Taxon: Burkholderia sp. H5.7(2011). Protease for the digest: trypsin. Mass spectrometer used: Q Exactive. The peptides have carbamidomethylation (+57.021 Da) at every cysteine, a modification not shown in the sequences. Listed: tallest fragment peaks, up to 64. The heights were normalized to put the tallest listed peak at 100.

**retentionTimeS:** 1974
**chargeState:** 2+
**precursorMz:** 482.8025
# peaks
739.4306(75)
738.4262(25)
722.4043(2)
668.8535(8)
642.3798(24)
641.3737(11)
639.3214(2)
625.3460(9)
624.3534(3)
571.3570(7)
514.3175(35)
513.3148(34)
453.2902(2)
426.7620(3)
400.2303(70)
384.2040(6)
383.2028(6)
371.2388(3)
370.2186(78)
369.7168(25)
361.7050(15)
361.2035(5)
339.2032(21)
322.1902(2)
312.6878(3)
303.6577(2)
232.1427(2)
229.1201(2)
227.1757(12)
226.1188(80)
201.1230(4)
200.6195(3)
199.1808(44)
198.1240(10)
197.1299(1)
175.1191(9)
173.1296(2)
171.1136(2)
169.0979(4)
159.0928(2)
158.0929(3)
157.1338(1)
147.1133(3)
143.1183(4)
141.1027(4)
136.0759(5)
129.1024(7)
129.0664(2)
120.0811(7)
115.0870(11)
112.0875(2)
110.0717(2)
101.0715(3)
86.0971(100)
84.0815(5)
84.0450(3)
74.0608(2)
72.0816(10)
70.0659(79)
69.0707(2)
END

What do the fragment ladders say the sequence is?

The precursor is at m/z 482.8025, its charge is 2+, and its neutral mass is 963.590 Da.

y ladder as read from the C-terminus, with water plus a proton (19.018) as the base:
y1 175.1191: +156.1013 = R
y2 232.1427: +57.0236 = G
y4 400.2303: +168.0876 = maybe A + P; order not shown
y5 513.3148: +113.0845 = L/I
y6 641.3737: +128.0589 = Q
y7 738.4262: +97.0525 = P
Taking the last y ion from MH+ leaves 226.17 = possibly L/I + L/I

Result: [226.17]PQL[168.0876]GR, incomplete where a mass is shown. L is written for L/I.

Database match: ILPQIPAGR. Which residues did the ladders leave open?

- IL: calculated 226.168, observed 226.17
- PA: calculated 168.090, observed 168.0876
Calculated mass 963.587 Da; observed 963.590 Da.

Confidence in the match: confident, 99%
Assigned peaks: 175.1191: y1, 232.1427: y2, 400.2303: y4, 200.6195: y4^2, 513.3148: y5, 641.3737: y6, 738.4262: y7, 369.7168: y7^2, 227.1757: b2, 158.0929: y1-NH3, 383.2028: y4-NH3, 624.3534: y6-NH3, 361.2035: y7-NH3^2, 199.1808: a2, 129.0664: internal-AG, 141.1027: internal-PA-CO, 169.0979: internal-PA, 198.1240: internal-PQ-CO, 226.1188: internal-PQ, 339.2032: internal-LPQ, 70.0659: Imm-P, 84.0450: Imm-Q-NH3, 86.0971: Imm-L/I, 101.0715: Imm-Q, 112.0875: Imm-R-NH3